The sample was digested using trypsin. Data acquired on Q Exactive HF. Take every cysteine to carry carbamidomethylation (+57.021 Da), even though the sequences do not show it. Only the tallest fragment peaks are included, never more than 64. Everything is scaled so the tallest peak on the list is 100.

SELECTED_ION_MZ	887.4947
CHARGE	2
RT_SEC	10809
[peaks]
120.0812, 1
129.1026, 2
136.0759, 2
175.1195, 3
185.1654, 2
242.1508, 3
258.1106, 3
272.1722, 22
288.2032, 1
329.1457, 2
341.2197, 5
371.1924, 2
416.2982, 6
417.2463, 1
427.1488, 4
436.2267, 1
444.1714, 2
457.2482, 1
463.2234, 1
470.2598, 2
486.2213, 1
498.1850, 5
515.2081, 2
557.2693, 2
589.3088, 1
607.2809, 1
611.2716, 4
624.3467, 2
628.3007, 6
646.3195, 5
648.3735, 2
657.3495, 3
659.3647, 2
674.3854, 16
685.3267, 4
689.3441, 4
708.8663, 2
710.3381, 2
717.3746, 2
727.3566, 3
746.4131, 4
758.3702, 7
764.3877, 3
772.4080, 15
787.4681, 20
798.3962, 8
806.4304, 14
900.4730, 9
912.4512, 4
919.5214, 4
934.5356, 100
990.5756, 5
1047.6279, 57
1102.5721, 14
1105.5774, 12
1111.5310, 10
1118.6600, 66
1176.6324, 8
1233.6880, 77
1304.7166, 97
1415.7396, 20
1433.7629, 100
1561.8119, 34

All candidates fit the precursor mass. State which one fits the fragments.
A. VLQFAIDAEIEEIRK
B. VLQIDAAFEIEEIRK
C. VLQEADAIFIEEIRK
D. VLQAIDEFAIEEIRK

Final answer: C, VLQEADAIFIEEIRK.

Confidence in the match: secure
Marked peaks:
Imm-F: 120.0812
y1-H2O: 129.1026
a2: 185.1654
int(LQ): 242.1508
int(QE): 258.1106
int(QEA): 329.1457
b3: 341.2197
int(LQE): 371.1924
y3: 416.2982
int(QEAD): 444.1714
b4: 470.2598
y5-NH3: 657.3495
y5: 674.3854
y12-NH3++: 708.8663
b7-NH3: 710.3381
y12++: 717.3746
b7: 727.3566
y13-H2O++: 772.4080
y6: 787.4681
y7: 934.5356
y8: 1047.6279
y9: 1118.6600
y10: 1233.6880
y11: 1304.7166
y12-H2O: 1415.7396
y12: 1433.7629
y13: 1561.8119